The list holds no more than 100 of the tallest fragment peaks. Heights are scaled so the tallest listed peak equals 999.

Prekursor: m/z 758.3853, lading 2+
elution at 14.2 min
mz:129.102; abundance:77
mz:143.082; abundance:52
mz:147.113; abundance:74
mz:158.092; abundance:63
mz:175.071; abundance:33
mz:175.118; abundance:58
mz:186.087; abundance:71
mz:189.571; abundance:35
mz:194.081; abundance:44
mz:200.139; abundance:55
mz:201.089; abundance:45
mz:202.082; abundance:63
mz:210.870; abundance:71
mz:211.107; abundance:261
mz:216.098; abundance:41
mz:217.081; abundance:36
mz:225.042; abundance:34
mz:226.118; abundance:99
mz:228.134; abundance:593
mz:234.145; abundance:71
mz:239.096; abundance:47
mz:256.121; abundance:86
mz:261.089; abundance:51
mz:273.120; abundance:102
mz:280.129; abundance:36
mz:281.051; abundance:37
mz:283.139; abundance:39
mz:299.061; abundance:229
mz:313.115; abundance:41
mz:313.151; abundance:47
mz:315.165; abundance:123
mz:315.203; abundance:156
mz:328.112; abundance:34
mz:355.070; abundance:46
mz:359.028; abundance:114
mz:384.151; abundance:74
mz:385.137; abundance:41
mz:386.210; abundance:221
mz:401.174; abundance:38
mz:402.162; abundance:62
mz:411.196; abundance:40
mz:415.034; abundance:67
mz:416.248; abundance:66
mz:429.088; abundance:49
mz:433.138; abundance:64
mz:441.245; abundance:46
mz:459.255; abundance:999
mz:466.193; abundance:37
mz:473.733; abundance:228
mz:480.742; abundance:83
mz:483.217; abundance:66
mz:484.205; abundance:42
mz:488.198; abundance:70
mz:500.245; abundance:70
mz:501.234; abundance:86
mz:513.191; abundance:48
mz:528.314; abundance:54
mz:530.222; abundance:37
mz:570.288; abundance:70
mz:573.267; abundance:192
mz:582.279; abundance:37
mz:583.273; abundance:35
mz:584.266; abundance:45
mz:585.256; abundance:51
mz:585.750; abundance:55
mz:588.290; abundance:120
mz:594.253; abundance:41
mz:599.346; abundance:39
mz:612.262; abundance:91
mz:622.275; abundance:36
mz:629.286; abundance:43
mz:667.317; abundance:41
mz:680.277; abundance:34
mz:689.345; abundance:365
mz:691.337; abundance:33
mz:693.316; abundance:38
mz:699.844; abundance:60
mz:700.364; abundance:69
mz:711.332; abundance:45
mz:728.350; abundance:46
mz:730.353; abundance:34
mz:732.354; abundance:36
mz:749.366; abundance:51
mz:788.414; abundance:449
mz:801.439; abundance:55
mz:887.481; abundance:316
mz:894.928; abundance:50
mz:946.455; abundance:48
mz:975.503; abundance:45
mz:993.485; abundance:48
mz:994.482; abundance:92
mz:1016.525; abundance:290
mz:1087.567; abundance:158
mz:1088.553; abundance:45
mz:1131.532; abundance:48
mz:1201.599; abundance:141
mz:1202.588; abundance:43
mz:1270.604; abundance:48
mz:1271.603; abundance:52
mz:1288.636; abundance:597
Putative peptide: VQSNAEVVTEPQSK
Reliability: 99%
Modified residues: none | Matched intensity: 60% | Bond coverage: 10 of 13 | Protein: Photosynthetic NDH subunit of lumenal location 5, chloroplastic (PNSL5, Q9ASS6) | Precursor neutral mass: 1514.756 Da | Termini: one end was not made by the enzyme | Order not shown by the fragments: V1-Q2, T9-E10, P11-Q12
Labelled peaks:
459.255	y4
1288.636	y12
228.134	b2
788.414	y7
689.345	y6
887.481	y8
1016.525	y9
211.107	b2-NH3
1087.567	y10
1201.599	y11
315.165	b3
273.120	internal-SNA
226.118	internal-PQ
612.262	b6-NH3
129.102	y1-H2O
147.113	y1
234.145	y2
186.087	internal-NA
570.288	y5-H2O
500.245	b5
700.364	a7
483.217	b5-NH3
158.092	internal-NA-CO
202.082	internal-SN
402.162	internal-SNAE
699.844	y13-H2O^2
200.139	a2
1271.603	y12-NH3
313.151	internal-PQS
728.350	b7
441.245	y4-H2O
201.089	internal-AE
711.332	b7-NH3
629.286	b6
216.098	internal-QS
411.196	b4-H2O
401.174	internal-QSNA

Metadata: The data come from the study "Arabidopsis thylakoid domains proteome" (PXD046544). Material from Arabidopsis thaliana was analysed. The sample: strain: Col-0; genotype: wild type; material: thylakoid grana fraction. Enzyme used for proteolysis: trypsin. Recorded with HCD fragmentation (instrument: Q Exactive).